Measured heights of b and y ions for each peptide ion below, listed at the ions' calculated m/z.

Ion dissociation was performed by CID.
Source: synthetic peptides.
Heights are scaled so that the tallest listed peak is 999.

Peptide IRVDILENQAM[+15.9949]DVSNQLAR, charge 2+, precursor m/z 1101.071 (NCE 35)
359.240 [18] (y3)
369.261 [20] (b3)
484.288 [290] (b4)
487.299 [23] (y4)
525.256 [17] (y9++)
541.304 [11] (b9++)
597.372 [46] (b5)
601.342 [57] (y5)
624.804 [4] (y11++)
650.340 [20] (b11++)
681.825 [16] (y12++)
688.374 [113] (y6)
707.853 [14] (b12++)
710.456 [49] (b6)
757.388 [31] (b13++)
787.442 [999] (y7)
800.904 [11] (b14++)
839.499 [284] (b7)
859.431 [5] (y15++)
902.469 [54] (y8)
953.541 [54] (b8)
1044.529 [75] (y18++)
1049.504 [58] (y9)
1081.600 [79] (b9)
1120.542 [19] (y10)
1152.637 [43] (b10)
1248.600 [420] (y11)
1299.673 [79] (b11)
1362.643 [130] (y12)
1414.699 [369] (b12)
1491.686 [26] (y13)
1513.768 [58] (b13)
1600.800 [28] (b14)
1604.770 [24] (y14)
1717.854 [152] (y15)
1832.881 [18] (y16)
1842.901 [2] (b16)
1955.985 [7] (b17)

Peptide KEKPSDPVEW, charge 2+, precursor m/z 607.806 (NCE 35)
205.097 [88] (y1)
258.145 [33] (b2)
334.140 [84] (y2)
343.179 [4] (b6++)
386.240 [132] (b3)
391.706 [6] (b7++)
433.208 [16] (y3)
441.240 [73] (b8++)
479.237 [11] (y8++)
483.293 [30] (b4)
505.761 [999] (b9++)
530.261 [515] (y4)
543.759 [12] (y9++)
570.325 [26] (b5)
645.288 [17] (y5)
685.352 [717] (b6)
732.320 [7] (y6)
782.404 [21] (b7)
829.373 [257] (y7)
881.473 [495] (b8)
957.468 [71] (y8)
1010.515 [299] (b9)
1086.510 [105] (y9)

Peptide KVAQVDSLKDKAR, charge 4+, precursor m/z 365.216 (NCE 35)
114.589 [1] (b2++)
123.582 [1] (y2++)
125.422 [1] (y3+++)
150.108 [1] (b3++)
175.119 [12] (y1)
187.629 [22] (y3++)
214.137 [27] (b4++)
228.171 [18] (b2)
244.157 [3] (y6+++)
245.143 [4] (y4++)
246.156 [24] (y2)
263.671 [16] (b5++)
273.168 [104] (y7+++)
299.208 [44] (b3)
321.184 [23] (b6++)
364.701 [1] (b7++)
365.732 [5] (y6++)
374.251 [20] (y3)
387.219 [12] (y10+++)
404.903 [9] (b11+++)
409.248 [583] (y7++)
421.243 [1] (b8++)
427.266 [205] (b4)
428.582 [59] (b12+++)
443.921 [123] (y12+++)
466.762 [999] (y8++)
485.290 [3] (b9++)
489.278 [33] (y4)
516.296 [137] (y9++)
526.335 [40] (b5)
542.803 [12] (b10++)
580.325 [24] (y10++)
606.851 [11] (b11++)
615.844 [6] (y11++)
617.373 [10] (y5)
641.362 [14] (b6)
642.370 [6] (b12++)
665.378 [1] (y12++)
728.394 [1] (b7)
730.457 [1] (y6)
817.489 [1] (y7)
841.478 [1] (b8)
932.516 [1] (y8)

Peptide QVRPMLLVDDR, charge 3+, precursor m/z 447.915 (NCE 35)
175.119 [188] (y1)
203.090 [24] (y3++)
228.134 [39] (b2)
241.148 [8] (b4++)
252.624 [186] (y4++)
290.146 [386] (y2)
306.668 [48] (b5++)
309.166 [275] (y5++)
363.210 [230] (b6++)
384.235 [30] (b3)
405.173 [722] (y3)
419.752 [999] (b7++)
431.229 [113] (y7++)
469.286 [187] (b8++)
481.288 [26] (b4)
504.241 [855] (y4)
526.800 [118] (b9++)
557.805 [267] (y9++)
584.313 [87] (b10++)
612.329 [76] (b5)
617.325 [366] (y5)
725.413 [201] (b6)
730.409 [40] (y6)
838.497 [113] (b7)
861.450 [4] (y7)
937.565 [7] (b8)
958.503 [2] (y8)

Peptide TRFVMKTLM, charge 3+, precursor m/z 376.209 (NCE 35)
150.058 [129] (y1)
246.646 [8] (y4++)
252.650 [40] (b4++)
258.156 [39] (b2)
263.142 [65] (y2)
312.166 [172] (y5++)
318.170 [61] (b5++)
361.701 [98] (y6++)
364.190 [74] (y3)
382.218 [9] (b6++)
405.224 [70] (b3)
432.742 [12] (b7++)
489.284 [999] (b8++)
492.285 [130] (y4)
504.293 [110] (b4)
513.285 [9] (y8++)
623.326 [160] (y5)
635.333 [71] (b5)
722.394 [1] (y6)
763.428 [6] (b6)

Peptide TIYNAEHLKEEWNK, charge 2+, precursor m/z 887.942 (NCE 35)
261.156 [38] (y2)
378.202 [26] (b3)
415.196 [32] (b7++)
447.235 [189] (y3)
492.245 [29] (b4)
542.283 [80] (y8++)
563.282 [50] (b5)
576.278 [171] (y4)
600.306 [25] (b10++)
642.323 [137] (y10++)
664.828 [37] (b11++)
692.325 [43] (b6)
699.344 [235] (y11++)
705.320 [369] (y5)
757.867 [66] (b12++)
780.876 [999] (y12++)
814.889 [179] (b13++)
829.384 [269] (b7)
833.415 [399] (y6)
837.418 [83] (y13++)
942.468 [345] (b8)
946.499 [188] (y7)
1070.563 [218] (b9)
1083.558 [437] (y8)
1199.605 [103] (b10)
1212.601 [261] (y9)
1283.638 [158] (y10)
1328.648 [421] (b11)
1397.681 [133] (y11)
1514.727 [206] (b12)
1560.744 [100] (y12)
1628.770 [35] (b13)

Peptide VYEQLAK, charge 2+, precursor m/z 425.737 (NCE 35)
147.113 [27] (y1)
218.150 [36] (y2)
230.150 [1] (y4++)
263.139 [249] (b2)
294.671 [4] (y5++)
331.234 [19] (y3)
376.203 [33] (y6++)
392.182 [26] (b3)
459.293 [67] (y4)
520.240 [8] (b4)
588.335 [999] (y5)
633.324 [27] (b5)
704.361 [46] (b6)
751.398 [239] (y6)

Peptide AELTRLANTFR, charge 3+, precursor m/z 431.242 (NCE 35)
161.597 [1] (y2++)
175.119 [16] (y1)
201.087 [999] (b2)
212.121 [7] (y3++)
269.143 [53] (y4++)
286.164 [57] (b5++)
304.661 [17] (y5++)
314.171 [159] (b3)
322.187 [74] (y2)
361.203 [23] (y6++)
415.219 [45] (b4)
423.235 [83] (y3)
435.246 [8] (b8++)
485.769 [16] (b9++)
559.304 [15] (b10++)
571.320 [40] (b5)
608.315 [82] (y5)
610.841 [365] (y10++)
684.404 [33] (b6)
721.399 [18] (y6)
755.441 [32] (b7)
869.484 [5] (b8)
970.532 [1] (b9)

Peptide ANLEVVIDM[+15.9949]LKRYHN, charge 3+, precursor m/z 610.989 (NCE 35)
186.087 [47] (b2)
217.095 [1] (y3++)
270.120 [7] (y2)
295.146 [3] (y4++)
299.171 [60] (b3)
359.193 [6] (y5++)
415.735 [6] (y6++)
428.214 [46] (b4)
433.183 [7] (y3)
489.253 [44] (y7++)
527.282 [48] (b5)
546.766 [67] (y8++)
589.284 [44] (y4)
603.308 [95] (y9++)
621.842 [15] (b11++)
626.351 [13] (b6)
652.843 [411] (y10++)
699.892 [8] (b12++)
702.377 [539] (y11++)
717.379 [6] (y5)
739.435 [12] (b7)
766.898 [999] (y12++)
781.424 [8] (b13++)
823.440 [590] (y13++)
830.463 [12] (y6)
849.953 [62] (b14++)
854.462 [10] (b8)
880.462 [43] (y14++)
977.499 [10] (y7)
1001.497 [2] (b9)
1092.526 [1] (y8)
1114.581 [3] (b10)

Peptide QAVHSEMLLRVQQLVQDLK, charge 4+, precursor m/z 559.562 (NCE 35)
188.116 [4] (y3++)
200.103 [26] (b2)
252.145 [20] (y4++)
260.197 [467] (y2)
262.135 [18] (b5++)
299.171 [29] (b3)
301.679 [42] (y5++)
326.656 [51] (b6++)
358.221 [55] (y6++)
375.224 [51] (y3)
389.210 [37] (b10+++)
392.176 [34] (b7++)
409.579 [31] (y10+++)
422.233 [25] (b11+++)
422.250 [25] (y7++)
436.230 [61] (b4)
447.273 [41] (y11+++)
448.718 [34] (b8++)
464.919 [86] (b12+++)
484.968 [190] (y12+++)
486.280 [148] (y8++)
503.282 [999] (y4)
505.260 [77] (b9++)
507.605 [175] (b13+++)
523.262 [205] (b5)
528.648 [150] (y13+++)
535.814 [95] (y9++)
571.662 [42] (y14+++)
578.322 [83] (b15+++)
583.311 [53] (b10++)
600.673 [150] (y15+++)
602.351 [561] (y5)
613.864 [128] (y10++)
621.009 [89] (b16+++)
646.359 [116] (y16+++)
652.305 [81] (b6)
659.351 [174] (b17+++)
670.406 [809] (y11++)
679.382 [440] (y17+++)
696.874 [204] (b12++)
697.046 [204] (b18+++)
703.061 [201] (y18+++)
715.435 [271] (y6)
726.948 [692] (y12++)
760.904 [201] (b13++)
783.345 [63] (b7)
792.469 [697] (y13++)
817.446 [147] (b14++)
843.493 [55] (y7)
856.990 [77] (y14++)
866.980 [145] (b15++)
896.429 [9] (b8)
900.506 [117] (y15++)
931.009 [11] (b16++)
971.552 [39] (y8)
988.523 [28] (b17++)
1009.514 [47] (b9)
1070.620 [10] (y9)
1339.806 [1] (y11)

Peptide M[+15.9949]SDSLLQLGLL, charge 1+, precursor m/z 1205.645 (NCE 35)
350.102 [7] (b3)
415.292 [2] (y4)
437.134 [3] (b4)
543.350 [44] (y5)
550.218 [21] (b5)
656.434 [43] (y6)
663.302 [70] (b6)
769.518 [14] (y7)
791.360 [185] (b7)
856.550 [15] (y8)
904.444 [450] (b8)
961.466 [240] (b9)
971.577 [4] (y9)
1058.609 [8] (y10)
1074.550 [999] (b10)

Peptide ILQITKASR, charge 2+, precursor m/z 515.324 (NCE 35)
175.119 [79] (y1)
227.175 [211] (b2)
231.145 [20] (y4++)
262.151 [63] (y2)
333.188 [239] (y3)
338.211 [33] (y6++)
349.234 [16] (b6++)
355.234 [458] (b3)
384.753 [99] (b7++)
402.240 [999] (y7++)
428.269 [33] (b8++)
458.782 [846] (y8++)
461.283 [364] (y4)
468.318 [125] (b4)
562.331 [813] (y5)
569.366 [69] (b5)
675.415 [921] (y6)
697.461 [42] (b6)
768.498 [70] (b7)
803.473 [813] (y7)
855.530 [76] (b8)
916.557 [46] (y8)

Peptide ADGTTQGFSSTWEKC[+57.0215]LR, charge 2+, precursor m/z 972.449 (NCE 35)
288.203 [15] (y2)
345.140 [8] (b4)
446.188 [9] (b5)
448.234 [70] (y3)
540.269 [7] (y8++)
574.247 [24] (b6)
576.329 [142] (y4)
583.785 [18] (y9++)
631.268 [7] (b7)
657.319 [24] (y10++)
685.830 [27] (y11++)
705.371 [88] (y5)
748.836 [7] (b14++)
749.859 [54] (y12++)
778.337 [19] (b8)
800.383 [121] (y13++)
850.907 [27] (y14++)
865.369 [24] (b9)
879.417 [999] (y15++)
885.394 [4] (b16++)
891.451 [110] (y6)
936.931 [47] (y16++)
952.401 [8] (b10)
992.498 [81] (y7)
1053.448 [11] (b11)
1079.530 [133] (y8)
1166.562 [263] (y9)
1239.528 [7] (b12)
1313.631 [81] (y10)
1368.570 [13] (b13)
1370.652 [218] (y11)
1496.665 [11] (b14)
1498.711 [45] (y12)
1599.758 [14] (y13)
1656.696 [12] (b15)
1700.806 [1] (y14)
1769.780 [21] (b16)
1872.854 [1] (y16)